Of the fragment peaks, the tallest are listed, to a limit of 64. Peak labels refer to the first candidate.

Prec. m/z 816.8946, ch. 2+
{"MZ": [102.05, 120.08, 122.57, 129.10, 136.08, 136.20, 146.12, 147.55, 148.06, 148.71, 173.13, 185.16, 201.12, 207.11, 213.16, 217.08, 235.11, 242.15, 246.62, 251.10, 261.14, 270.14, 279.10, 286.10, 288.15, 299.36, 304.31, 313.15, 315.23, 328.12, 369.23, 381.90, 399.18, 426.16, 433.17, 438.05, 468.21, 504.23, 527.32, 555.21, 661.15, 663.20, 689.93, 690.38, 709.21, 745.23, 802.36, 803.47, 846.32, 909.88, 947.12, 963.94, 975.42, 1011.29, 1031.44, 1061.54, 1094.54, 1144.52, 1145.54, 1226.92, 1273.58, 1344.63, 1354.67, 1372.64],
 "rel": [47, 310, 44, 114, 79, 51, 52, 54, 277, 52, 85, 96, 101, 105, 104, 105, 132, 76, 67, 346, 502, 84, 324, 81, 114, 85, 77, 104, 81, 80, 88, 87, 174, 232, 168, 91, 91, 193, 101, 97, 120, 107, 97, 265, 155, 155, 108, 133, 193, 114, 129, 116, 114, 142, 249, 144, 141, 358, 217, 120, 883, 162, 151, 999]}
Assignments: 1372.64 [b11], 1273.58 [b10], 261.14 [y2], 1144.52 [b9], 251.10 [a2], 279.10 [b2], 120.08 [imm. F], 148.06 [y1], 1031.44 [b8], 426.16 [b3], 846.32 [b6], 1354.67 [y11], 1061.54 [y9-17], 213.16 [int. VI], 555.21 [b4], 185.16 [int. VI-28], 136.08 [imm. Y], 102.05 [imm. E]
Putative peptide: DYFEQYGKIEVIE (high, 99%)
Modified residues: none
Chemical formula: C76H109N15O25
Monoisotopic mass: 1631.7719 Da
Mass error: +1.7 ppm
Intensity explained: 51%
Bond coverage: 9 of 12
Precursor neutral mass: 1631.775 Da
Order taken from the database: D1-Y2, Q5-Y6, G7-K8

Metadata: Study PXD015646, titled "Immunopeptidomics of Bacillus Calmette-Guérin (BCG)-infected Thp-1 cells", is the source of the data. Enzyme field: none; sample not digested. For these measurements the instrument was Orbitrap Fusion Lumos.